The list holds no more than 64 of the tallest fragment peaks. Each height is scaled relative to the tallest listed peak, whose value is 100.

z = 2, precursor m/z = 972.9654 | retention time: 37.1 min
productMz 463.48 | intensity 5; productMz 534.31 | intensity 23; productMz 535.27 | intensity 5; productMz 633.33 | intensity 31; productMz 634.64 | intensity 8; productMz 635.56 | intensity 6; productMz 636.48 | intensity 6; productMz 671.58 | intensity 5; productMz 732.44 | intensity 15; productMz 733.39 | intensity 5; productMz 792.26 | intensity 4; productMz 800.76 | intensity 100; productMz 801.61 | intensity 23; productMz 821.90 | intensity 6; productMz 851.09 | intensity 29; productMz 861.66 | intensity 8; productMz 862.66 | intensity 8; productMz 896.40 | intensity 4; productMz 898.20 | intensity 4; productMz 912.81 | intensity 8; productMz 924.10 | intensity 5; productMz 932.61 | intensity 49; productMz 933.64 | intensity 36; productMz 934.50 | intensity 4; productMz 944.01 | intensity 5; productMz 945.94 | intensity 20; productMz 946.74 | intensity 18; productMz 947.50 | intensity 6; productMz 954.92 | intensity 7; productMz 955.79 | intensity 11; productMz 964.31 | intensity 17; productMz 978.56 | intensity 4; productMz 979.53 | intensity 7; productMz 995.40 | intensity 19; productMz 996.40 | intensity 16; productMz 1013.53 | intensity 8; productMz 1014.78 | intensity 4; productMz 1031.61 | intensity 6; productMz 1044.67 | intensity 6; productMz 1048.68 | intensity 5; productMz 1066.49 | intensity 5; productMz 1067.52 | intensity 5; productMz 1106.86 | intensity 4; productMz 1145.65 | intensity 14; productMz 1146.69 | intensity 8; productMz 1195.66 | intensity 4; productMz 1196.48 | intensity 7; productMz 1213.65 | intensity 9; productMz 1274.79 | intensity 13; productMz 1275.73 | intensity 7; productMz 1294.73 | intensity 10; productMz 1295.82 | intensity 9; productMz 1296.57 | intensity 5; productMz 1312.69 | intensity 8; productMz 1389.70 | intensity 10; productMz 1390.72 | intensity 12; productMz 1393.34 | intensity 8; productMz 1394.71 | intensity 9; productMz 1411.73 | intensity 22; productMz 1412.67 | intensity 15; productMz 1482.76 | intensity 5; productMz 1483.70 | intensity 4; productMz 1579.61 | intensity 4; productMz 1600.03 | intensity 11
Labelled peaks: 463.48 = y(4) | 534.31 = y(5) | 633.33 = y(6) | 732.44 = y(7) | 861.66 = y(8) | 932.61 = y(9) | 1031.61 = y(10) | 1145.65 = y(11) | 1274.79 = y(12) | 1389.70 = y(13) | 1600.03 = y(15) | 800.76 = y(15) 2+ | 851.09 = y(16) 2+ | 1013.53 = b(9) | 1213.65 = b(11) | 1312.69 = b(12) | 1411.73 = b(13) | 1482.76 = b(14) | 896.40 = b(8)-H2O | 995.40 = b(9)-H2O | 1066.49 = b(10)-H2O | 1195.66 = b(11)-H2O | 1196.48 = b(11)-NH3 | 1294.73 = b(12)-H2O | 1394.71 = b(13)-NH3 | 964.31 = precursor-H2O 2+ | 535.27 = y(5) M+1 | 733.39 = y(7) M+1 | 933.64 = y(9) M+1 | 1146.69 = y(11) M+1 | 1275.73 = y(12) M+1 | 1295.82 = b(12)-H2O M+1 | 1412.67 = b(13) M+1 | 1483.70 = b(14) M+1
Sequence: EDTPLDENVAEVVANAMK - confident
Precursor mass error: +0.8 ppm; Cleavages seen: 12 of 17; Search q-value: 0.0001; Stretches of unproven order: E1-D2, P4-L5, N15-K18

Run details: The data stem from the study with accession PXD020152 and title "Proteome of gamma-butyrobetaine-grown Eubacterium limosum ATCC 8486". The analysed material came from Eubacterium limosum. Sample conditions: strain: ATCC 8486; genome: CP019962.1; material: cells; treatment: gamma-butyrobetaine as growth substrate; dose: 50 mM; medium: defined anaerobic low salt medium. The proteins had been digested by trypsin. MS/MS acquired on Orbitrap Fusion. The fragment scans are low resolution (about ±0.5 m/z).